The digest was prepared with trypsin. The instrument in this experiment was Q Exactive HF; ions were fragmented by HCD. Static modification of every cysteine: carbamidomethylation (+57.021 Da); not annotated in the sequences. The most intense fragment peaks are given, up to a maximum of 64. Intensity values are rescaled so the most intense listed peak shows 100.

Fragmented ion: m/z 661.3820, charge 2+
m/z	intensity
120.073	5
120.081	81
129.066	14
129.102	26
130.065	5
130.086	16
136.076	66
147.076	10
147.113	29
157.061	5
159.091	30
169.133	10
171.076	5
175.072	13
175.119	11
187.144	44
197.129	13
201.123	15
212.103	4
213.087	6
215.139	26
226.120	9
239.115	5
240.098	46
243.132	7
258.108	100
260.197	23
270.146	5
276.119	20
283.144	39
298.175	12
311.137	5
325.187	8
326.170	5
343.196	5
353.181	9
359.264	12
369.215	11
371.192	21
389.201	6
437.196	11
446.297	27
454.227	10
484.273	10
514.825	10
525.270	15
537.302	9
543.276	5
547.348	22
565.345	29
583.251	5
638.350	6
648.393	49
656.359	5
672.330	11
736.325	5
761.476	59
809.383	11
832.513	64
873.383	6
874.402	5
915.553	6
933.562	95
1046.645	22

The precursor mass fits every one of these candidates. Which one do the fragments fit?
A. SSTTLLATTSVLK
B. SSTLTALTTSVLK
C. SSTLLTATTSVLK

B; SSTLTALTTSVLK.

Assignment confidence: very strong
Interpreted peaks: [(258.108, "b3-H2O"), (933.562, "y9"), (832.513, "y8"), (761.476, "y7"), (648.393, "y6"), (187.144, "int(TL-CO)"), (565.345, "y11-H2O++"), (147.113, "y1"), (446.297, "y4"), (215.139, "int(TL)"), (129.102, "y1-H2O"), (260.197, "y2"), (1046.645, "y10"), (547.348, "y5"), (371.192, "b4-H2O"), (276.119, "b3"), (130.086, "y1-NH3"), (197.129, "int(TL-H2O)"), (175.072, "b2"), (359.264, "y3"), (147.076, "a2"), (514.825, "y10-H2O++"), (915.553, "y9-H2O"), (389.201, "b4"), (543.276, "b6-H2O"), (656.359, "b7-H2O"), (157.061, "b2-H2O")]